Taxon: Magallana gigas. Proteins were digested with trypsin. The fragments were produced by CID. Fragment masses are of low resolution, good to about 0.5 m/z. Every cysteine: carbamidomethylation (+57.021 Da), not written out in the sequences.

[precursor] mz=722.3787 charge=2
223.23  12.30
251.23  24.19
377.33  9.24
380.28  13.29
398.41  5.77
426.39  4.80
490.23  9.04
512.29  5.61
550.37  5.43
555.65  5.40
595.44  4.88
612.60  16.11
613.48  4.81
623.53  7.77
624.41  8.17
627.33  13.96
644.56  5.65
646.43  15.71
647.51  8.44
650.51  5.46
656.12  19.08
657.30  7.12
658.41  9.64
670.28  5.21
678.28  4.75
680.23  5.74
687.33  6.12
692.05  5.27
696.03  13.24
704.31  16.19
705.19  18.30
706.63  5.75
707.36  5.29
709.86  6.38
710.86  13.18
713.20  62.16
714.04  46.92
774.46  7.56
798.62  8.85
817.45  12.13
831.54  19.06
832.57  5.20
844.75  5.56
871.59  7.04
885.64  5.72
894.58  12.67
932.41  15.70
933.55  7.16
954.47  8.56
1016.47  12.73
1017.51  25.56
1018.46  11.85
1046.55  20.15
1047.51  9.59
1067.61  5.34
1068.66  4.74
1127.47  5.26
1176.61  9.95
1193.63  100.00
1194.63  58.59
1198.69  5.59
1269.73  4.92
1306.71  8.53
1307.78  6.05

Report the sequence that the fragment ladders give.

With m/z 722.3787 and charge 2+, the precursor has a neutral mass of 1442.743 Da.

Take water plus a proton (19.018) as the start and read the y series from the C-terminus:
y? 377.33: +358.31 = unidentified residues
y? 490.23: +112.90 = L/I
y? 646.43: +156.20 = a gap, perhaps R, or G + V
y? 774.46: +128.03 = K/Q
y? 831.54: +57.08 = G
y? 932.41: +100.87 = T
y? 1046.55: +114.14 = N
y? 1193.63: +147.08 = F
y? 1306.71: +113.08 = L/I
Whole peptide (MH+) minus the last y ion: 137.04 = H

The b ladder begins at 1.007 (a proton) and is read from the N-terminus:
b2 251.23: +250.22 = a gap, perhaps H + L/I, or S + Y
b4 512.29: +261.06 = a gap, perhaps C(+57.02) + T, or F + N, or M(+15.99) + N
b6 670.28: +157.99 = a gap, perhaps A + S, or G + T
b? 954.47: +284.19 = a gap, perhaps F + H, or H + M(+15.99), or K/Q + R
b? 1067.61: +113.14 = L/I
b? 1198.69: +131.08 = M
b? 1269.73: +71.04 = A
How far from the last b ion to MH+ minus water? 156.01 = R

These steps get as far as HLFNTG(K/Q){156.20}LMAR, leaving the gaps open. Leu and Ile weigh the same, so both are written L.

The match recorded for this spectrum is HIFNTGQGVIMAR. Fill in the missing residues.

GV weighs 156.090, for the gap of 156.20.
Total: 1442.745 Da calculated, 1442.743 Da from the precursor.

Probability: 99%
Matched peaks:
377.33	y3
490.23	y4
646.43	y6
774.46	y7
831.54	y8
932.41	y9
1046.55	y10
1193.63	y11
1306.71	y12
251.23	b2
512.29	b4
670.28	b6
954.47	b9
1067.61	b10
1198.69	b11
1269.73	b12
1176.61	y11-NH3
380.28	b3-H2O
595.44	b5-H2O
223.23	a2
713.20	p-H2O++
647.51	y6 M+1
832.57	y8 M+1
933.55	y9 M+1
1047.51	y10 M+1
1194.63	y11 M+1
1307.78	y12 M+1